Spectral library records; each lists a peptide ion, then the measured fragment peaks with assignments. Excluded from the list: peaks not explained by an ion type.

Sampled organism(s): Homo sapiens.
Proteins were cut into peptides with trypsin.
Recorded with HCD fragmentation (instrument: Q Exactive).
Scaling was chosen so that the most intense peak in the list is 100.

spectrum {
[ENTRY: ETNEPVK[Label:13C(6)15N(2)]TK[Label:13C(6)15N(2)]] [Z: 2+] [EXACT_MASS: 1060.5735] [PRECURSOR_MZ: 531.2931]
picco 102.056: 31 (a1)
picco 137.117: 91 (y1-H2O)
picco 155.127: 22 (y1)
picco 169.134: 24 (internal-PV-CO)
picco 197.128: 15 (internal-PV)
picco 203.103: 26 (a2)
picco 213.087: 26 (b2-H2O)
picco 216.098: 19 (internal-TN)
picco 226.082: 23 (internal-NE-H2O)
picco 231.098: 11 (b2)
picco 236.185: 9 (internal-VK[Label:13C(6)15N(2)])
picco 238.165: 16 (y2-H2O)
picco 244.093: 31 (internal-NE)
picco 256.175: 36 (y2)
picco 327.129: 22 (b3-H2O)
picco 333.238: 29 (internal-PVK[Label:13C(6)15N(2)])
picco 341.147: 4 (internal-NEP)
picco 345.141: 4 (b3)
picco 350.225: 4 (y6-H2O++)
picco 374.272: 12 (y3-H2O)
picco 392.284: 40 (y3)
picco 434.285: 16 (internal-PVK[Label:13C(6)15N(2)]T)
picco 456.174: 9 (b4-H2O)
picco 466.774: 9 (y8++)
picco 491.354: 9 (y4)
picco 522.289: 20 (precursor-H2O++)
picco 570.392: 12 (y5-H2O)
picco 588.405: 100 (y5)
picco 699.439: 15 (y6-H2O)
picco 717.447: 12 (y6)
picco 814.459: 7 (y7-NH3)
picco 831.492: 27 (y7)
}
Probability: 0.99

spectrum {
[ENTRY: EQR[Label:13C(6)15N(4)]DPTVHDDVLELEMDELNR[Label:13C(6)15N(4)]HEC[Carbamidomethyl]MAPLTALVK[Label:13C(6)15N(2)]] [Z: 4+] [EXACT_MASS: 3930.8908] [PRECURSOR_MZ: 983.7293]
picco 110.071: 55 (Imm-H)
picco 137.116: 19 (y1-H2O)
picco 155.126: 28 (y1)
picco 211.143: 8 (internal-PL)
picco 253.092: 10 (internal-HD)
picco 254.195: 21 (y2)
picco 367.280: 9 (y3)
picco 368.120: 17 (internal-HDD)
picco 383.228: 12 (internal-APLT)
picco 438.316: 11 (y4)
picco 467.187: 10 (internal-VHDD)
picco 487.238: 18 (b8++)
picco 496.311: 8 (internal-PLTAL)
picco 539.243: 51 (b4)
picco 539.362: 9 (y5)
picco 544.751: 20 (b9++)
picco 593.261: 22 (b10-H2O++)
picco 602.264: 100 (b10++)
picco 642.791: 11 (b11-H2O++)
picco 651.798: 57 (b11++)
picco 708.341: 26 (b12++)
picco 737.346: 11 (b6)
picco 749.497: 23 (y7)
picco 764.353: 10 (b13-NH3++)
picco 772.861: 41 (b13++)
picco 808.417: 13 (a7)
picco 829.408: 14 (b14++)
picco 836.410: 46 (b7)
picco 893.926: 9 (b15++)
picco 950.490: 10 (y16++)
picco 973.461: 8 (b8)
picco 979.461: 10 (precursor-NH3++++)
picco 994.445: 10 (b24+++)
picco 1061.804: 24 (b26+++)
picco 1073.526: 17 (y18++)
picco 1194.592: 21 (y20++)
picco 1259.121: 21 (y21++)
picco 1315.660: 18 (y22++)
}
Probability: 0.99

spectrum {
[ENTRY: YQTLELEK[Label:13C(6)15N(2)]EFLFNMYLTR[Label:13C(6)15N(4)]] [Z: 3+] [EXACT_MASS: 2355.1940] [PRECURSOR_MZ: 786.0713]
picco 101.071: 4 (Imm-Q)
picco 102.055: 5 (Imm-E)
picco 104.053: 3 (Imm-M)
picco 120.081: 31 (Imm-F)
picco 136.076: 100 (Imm-Y)
picco 185.127: 10 (y1)
picco 187.144: 13 (internal-TL-CO)
picco 197.128: 3 (internal-TL-H2O)
picco 215.139: 18 (internal-TL)
picco 225.122: 3 (internal-LE-H2O)
picco 243.133: 11 (internal-LE)
picco 248.149: 8 (internal-EK[Label:13C(6)15N(2)]-H2O)
picco 262.118: 6 (internal-FN)
picco 266.158: 3 (internal-EK[Label:13C(6)15N(2)])
picco 275.102: 11 (b2-NH3)
picco 277.119: 2 (internal-EF)
picco 286.175: 4 (y2)
picco 292.129: 27 (b2)
picco 326.171: 2 (internal-TLE-H2O)
picco 344.182: 10 (internal-TLE)
picco 375.162: 6 (b3-H2O)
picco 393.175: 5 (b3)
picco 399.260: 7 (y3)
picco 562.321: 12 (y4)
picco 693.362: 12 (y5)
picco 740.388: 4 (y11++)
picco 807.405: 19 (y6)
picco 954.473: 24 (y7)
picco 1033.035: 4 (y16++)
picco 1067.558: 13 (y8)
picco 1142.574: 3 (b9)
picco 1214.627: 12 (y9)
picco 1343.653: 11 (y10)
picco 1608.799: 2 (y12)
}
Probability: 0.99

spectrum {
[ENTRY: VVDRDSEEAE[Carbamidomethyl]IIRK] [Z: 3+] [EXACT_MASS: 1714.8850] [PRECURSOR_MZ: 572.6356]
picco 102.055: 73 (Imm-E)
picco 129.102: 45 (y1-H2O)
picco 130.086: 16 (y1-NH3)
picco 147.113: 18 (y1)
picco 171.149: 100 (a2)
picco 199.143: 24 (b2)
picco 230.113: 10 (internal-AE[Carbamidomethyl]-CO)
picco 258.107: 15 (internal-AE[Carbamidomethyl])
picco 286.185: 11 (y2-NH3)
picco 303.213: 23 (y2)
picco 416.297: 59 (y3)
picco 529.381: 87 (y4)
picco 585.294: 12 (b5)
picco 672.325: 21 (b6)
picco 715.444: 48 (y5)
picco 750.866: 15 (y12-NH3++)
picco 759.378: 45 (y12++)
picco 759.881: 48 (y12++ isotope)
picco 773.372: 10 (a7)
picco 786.483: 45 (y6)
picco 800.405: 18 (y13-NH3++)
picco 801.372: 55 (b7)
picco 808.912: 44 (y13++)
picco 809.415: 48 (y13++ isotope)
picco 915.523: 14 (y7)
picco 930.412: 50 (b8)
picco 1001.451: 39 (b9)
picco 1187.512: 12 (b10)
}
Probability: 0.90

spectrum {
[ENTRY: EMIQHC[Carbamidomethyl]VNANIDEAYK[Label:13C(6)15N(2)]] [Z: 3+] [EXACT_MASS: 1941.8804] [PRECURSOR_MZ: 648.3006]
picco 101.071: 35 (Imm-Q)
picco 102.055: 39 (a1)
picco 104.053: 12 (Imm-M)
picco 110.071: 100 (Imm-H)
picco 133.043: 28 (Imm-C(cam))
picco 136.075: 90 (Imm-Y)
picco 137.116: 70 (y1-H2O)
picco 155.127: 64 (y1)
picco 233.094: 63 (a2)
picco 243.080: 15 (b2-H2O)
picco 261.090: 11 (b2)
picco 316.113: 39 (internal-DEA)
picco 318.191: 48 (y2)
picco 389.227: 15 (y3)
picco 518.270: 43 (y4)
picco 621.273: 31 (b5-H2O)
picco 633.294: 62 (y5)
picco 746.376: 32 (y6)
picco 781.302: 29 (b6-H2O)
picco 860.420: 33 (y7)
picco 880.374: 14 (b7-H2O)
}
Probability: 0.99